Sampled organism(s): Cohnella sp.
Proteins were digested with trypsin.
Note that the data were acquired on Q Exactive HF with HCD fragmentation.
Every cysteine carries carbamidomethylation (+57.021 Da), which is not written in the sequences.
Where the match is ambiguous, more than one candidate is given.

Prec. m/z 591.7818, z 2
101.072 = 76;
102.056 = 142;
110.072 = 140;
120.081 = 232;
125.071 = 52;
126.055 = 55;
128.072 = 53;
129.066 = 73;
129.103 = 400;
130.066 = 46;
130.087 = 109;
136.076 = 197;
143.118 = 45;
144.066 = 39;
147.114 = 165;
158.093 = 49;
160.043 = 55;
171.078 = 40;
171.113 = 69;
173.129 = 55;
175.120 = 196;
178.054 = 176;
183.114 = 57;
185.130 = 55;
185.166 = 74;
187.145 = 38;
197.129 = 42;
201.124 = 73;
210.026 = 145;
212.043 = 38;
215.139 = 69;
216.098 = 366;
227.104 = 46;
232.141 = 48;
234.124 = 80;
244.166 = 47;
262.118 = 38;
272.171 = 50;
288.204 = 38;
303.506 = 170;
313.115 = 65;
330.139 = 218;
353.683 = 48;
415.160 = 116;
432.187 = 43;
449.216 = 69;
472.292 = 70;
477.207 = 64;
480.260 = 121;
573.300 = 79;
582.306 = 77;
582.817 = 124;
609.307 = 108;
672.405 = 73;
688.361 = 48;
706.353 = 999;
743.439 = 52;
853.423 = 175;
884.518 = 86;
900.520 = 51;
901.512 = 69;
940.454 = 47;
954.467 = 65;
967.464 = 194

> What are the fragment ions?
102.056: immonium E
120.081: immonium F
158.093: y1-NH3
175.120: y1
216.098: b2
227.104: PE internal
232.141: y2
234.124: NF-CO internal
262.118: NF internal
313.115: b3-NH3
330.139: b3
353.683: y6(2+)
449.216: a4
477.207: b4
480.260: y4
609.307: y5
706.353: y6
853.423: y7
967.464: y8

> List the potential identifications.
TNNFPEFTGR (confidence 99%)

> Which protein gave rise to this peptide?
Glutamate synthase (NADPH/NADH) small chain (DFP98_109121, A0A3D9JUB6, Cohnella phaseoli), residues 95 to 104; the same sequence is also encoded elsewhere (other genes: 1).

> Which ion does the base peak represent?
m/z 706.353 is y6: the last 6 residues (PEFTGR), charge 1+.